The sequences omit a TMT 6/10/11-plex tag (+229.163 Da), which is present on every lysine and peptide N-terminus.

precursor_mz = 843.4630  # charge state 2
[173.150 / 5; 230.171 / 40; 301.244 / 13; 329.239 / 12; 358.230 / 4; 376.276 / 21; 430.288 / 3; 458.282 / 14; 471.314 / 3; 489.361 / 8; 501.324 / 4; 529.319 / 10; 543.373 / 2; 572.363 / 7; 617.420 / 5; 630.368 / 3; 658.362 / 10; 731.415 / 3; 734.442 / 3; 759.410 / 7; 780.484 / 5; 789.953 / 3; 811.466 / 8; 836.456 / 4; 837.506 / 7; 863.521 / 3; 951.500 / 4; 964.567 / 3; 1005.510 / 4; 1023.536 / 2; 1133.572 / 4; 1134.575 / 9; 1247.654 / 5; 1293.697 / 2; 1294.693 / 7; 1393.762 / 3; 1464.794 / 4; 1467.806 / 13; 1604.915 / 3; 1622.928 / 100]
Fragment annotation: y1 +K at 376.276, y2 +I at 489.361, y3 +Q at 617.420, y4 +Y at 780.484, b1 +V at 329.239, b2 +E at 458.282, b3 +A at 529.319, b4 +E at 658.362, b5 +T at 759.410, y5-CH4SO at 863.521, y6-CH4SO at 964.567, y9-CH4SO at 1293.697, b7-CH4SO at 1005.510, b8-CH4SO at 1133.572, a1 at 301.244, a2 at 430.288, a3 at 501.324, a4 at 630.368, a5 at 731.415, prec-CH4SO^2 at 811.466, intact tag at 230.171
Best hit: VEAETM[+15.9949]YQIK
Reliability: 99%
Competing matches: none in contention
Elemental formula: C69[13C]8H126N14[15N]2O23S; Calculated monoisotopic mass: 1684.9112 Da; Intensity explained: 49%; Cleavages seen: 9 of 9; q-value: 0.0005

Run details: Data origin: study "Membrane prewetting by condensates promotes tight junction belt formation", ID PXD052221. The analysed material came from Canis lupus familiaris. Conditions of this sample: strain: MDCK-II. Proteolysis was carried out with trypsin. Mass spectrometer used: Orbitrap Fusion Lumos.